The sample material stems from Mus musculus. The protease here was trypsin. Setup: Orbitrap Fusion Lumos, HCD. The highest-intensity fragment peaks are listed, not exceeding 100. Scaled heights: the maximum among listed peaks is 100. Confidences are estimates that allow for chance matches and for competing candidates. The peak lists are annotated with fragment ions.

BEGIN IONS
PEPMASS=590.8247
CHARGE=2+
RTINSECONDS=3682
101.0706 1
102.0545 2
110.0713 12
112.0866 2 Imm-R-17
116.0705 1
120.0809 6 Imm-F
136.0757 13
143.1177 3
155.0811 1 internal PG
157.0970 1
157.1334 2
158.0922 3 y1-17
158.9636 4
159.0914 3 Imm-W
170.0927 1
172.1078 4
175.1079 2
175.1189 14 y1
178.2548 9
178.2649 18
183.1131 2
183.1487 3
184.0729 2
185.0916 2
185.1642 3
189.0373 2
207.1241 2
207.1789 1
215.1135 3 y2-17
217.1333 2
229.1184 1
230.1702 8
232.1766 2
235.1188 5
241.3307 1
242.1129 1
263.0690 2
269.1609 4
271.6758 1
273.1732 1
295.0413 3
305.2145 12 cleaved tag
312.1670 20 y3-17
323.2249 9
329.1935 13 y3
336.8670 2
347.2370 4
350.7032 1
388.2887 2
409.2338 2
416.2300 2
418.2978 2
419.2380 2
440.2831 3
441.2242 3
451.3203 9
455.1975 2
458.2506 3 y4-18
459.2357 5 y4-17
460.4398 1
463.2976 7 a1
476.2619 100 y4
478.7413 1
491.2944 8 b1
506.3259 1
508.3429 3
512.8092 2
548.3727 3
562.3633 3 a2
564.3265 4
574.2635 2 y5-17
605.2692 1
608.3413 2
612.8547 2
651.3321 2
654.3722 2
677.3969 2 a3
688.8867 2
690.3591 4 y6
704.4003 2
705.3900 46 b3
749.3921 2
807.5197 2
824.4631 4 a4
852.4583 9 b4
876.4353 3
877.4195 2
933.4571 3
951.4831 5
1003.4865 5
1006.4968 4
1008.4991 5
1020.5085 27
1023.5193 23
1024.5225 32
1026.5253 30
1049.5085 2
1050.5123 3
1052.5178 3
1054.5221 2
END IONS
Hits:
* (+304.21)-WVDFPGR (75%)